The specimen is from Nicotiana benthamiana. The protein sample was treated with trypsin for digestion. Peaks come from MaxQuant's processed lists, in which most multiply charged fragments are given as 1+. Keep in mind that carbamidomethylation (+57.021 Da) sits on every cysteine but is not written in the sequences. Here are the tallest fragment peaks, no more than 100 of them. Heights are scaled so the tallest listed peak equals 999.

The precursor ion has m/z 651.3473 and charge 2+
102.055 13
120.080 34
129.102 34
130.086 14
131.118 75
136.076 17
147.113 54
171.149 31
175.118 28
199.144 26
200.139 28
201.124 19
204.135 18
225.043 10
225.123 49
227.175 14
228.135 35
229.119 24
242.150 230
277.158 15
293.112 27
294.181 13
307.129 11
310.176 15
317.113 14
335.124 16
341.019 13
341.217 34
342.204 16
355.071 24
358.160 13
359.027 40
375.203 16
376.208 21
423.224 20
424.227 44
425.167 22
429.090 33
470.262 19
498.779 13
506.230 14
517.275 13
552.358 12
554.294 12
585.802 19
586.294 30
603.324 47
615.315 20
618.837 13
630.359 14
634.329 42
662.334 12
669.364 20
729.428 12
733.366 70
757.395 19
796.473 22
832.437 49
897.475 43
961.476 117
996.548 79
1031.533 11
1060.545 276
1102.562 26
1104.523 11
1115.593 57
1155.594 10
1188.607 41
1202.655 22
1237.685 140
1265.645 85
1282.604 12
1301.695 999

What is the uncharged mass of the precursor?
The neutral mass is 1300.680 Da, from (m/z − 1.00728) × 2.

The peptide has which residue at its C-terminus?
Lysine, K.

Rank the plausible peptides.
LQVEVARPM[Oxidation]DK
Certainty: confident

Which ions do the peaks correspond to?
102.055: imm. E | 129.102: y1-H2O | 130.086: y1-NH3 | 147.113: y1 | 225.123: b2-NH3 | 242.150: b2 | 341.217: b3 | 470.262: b4 | 506.230: y4 | 585.802: y10-H2O++ | 586.294: y10-NH3++ | 662.334: y5 | 733.366: y6 | 796.473: b7 | 832.437: y7 | 961.476: y8 | 996.548: y9-CH4SO | 1060.545: y9 | 1155.594: b10 | 1188.607: y10 | 1301.695: precursor

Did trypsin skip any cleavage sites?
Zero missed sites.

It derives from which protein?
Uncharacterized protein LOC104210286 isoform X1 (LOC104210286, A0A1U7V6U3, Nicotiana sylvestris), residues 268 to 278; it is shared, with other genes numbering 1.